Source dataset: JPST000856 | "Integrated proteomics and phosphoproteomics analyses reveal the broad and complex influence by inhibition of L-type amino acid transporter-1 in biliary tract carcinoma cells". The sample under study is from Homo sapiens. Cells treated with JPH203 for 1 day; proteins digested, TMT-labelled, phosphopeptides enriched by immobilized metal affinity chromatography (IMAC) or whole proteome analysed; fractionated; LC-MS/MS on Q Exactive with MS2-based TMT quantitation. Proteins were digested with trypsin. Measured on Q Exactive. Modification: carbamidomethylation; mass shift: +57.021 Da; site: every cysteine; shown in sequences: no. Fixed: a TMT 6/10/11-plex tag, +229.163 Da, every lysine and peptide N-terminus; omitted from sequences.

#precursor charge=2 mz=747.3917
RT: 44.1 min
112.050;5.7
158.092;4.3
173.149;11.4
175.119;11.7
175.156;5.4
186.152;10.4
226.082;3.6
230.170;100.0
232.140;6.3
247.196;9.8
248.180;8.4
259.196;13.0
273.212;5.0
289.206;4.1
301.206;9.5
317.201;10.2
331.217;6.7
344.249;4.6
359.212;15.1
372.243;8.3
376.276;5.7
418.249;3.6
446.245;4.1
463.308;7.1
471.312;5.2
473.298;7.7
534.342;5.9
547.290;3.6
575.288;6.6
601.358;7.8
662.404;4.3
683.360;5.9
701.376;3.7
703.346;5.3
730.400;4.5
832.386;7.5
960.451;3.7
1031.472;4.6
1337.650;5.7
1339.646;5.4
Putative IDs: {"SEEQEQASK": "high, 90%"}
Mods: only the fixed ones
Calculated monoisotopic mass: 1492.7775 Da
Mass error: -5.8 ppm
Explained intensity: 48%
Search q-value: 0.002
Species: Homo sapiens
Measured neutral mass: 1492.769 Da
Order taken from the database: none
Identified fragments:
112.050;5.7 ?
158.092;4.3 ?
173.149;11.4 ?
175.119;11.7 ?
175.156;5.4 ?
186.152;10.4 ?
226.082;3.6 ?
230.170;100.0 cleaved tag
232.140;6.3 ?
247.196;9.8 ?
248.180;8.4 ?
259.196;13.0 ?
273.212;5.0 ?
289.206;4.1 a1
301.206;9.5 ?
317.201;10.2 b1
331.217;6.7 ?
344.249;4.6 ?
359.212;15.1 ?
372.243;8.3 ?
376.276;5.7 y1
418.249;3.6 a2
446.245;4.1 b2
463.308;7.1 y2
471.312;5.2 ?
473.298;7.7 ?
534.342;5.9 y3
547.290;3.6 a3
575.288;6.6 b3
601.358;7.8 ?
662.404;4.3 y4
683.360;5.9 ?
701.376;3.7 ?
703.346;5.3 b4
730.400;4.5 ?
832.386;7.5 b5
960.451;3.7 b6
1031.472;4.6 ?
1337.650;5.7 ?
1339.646;5.4 ?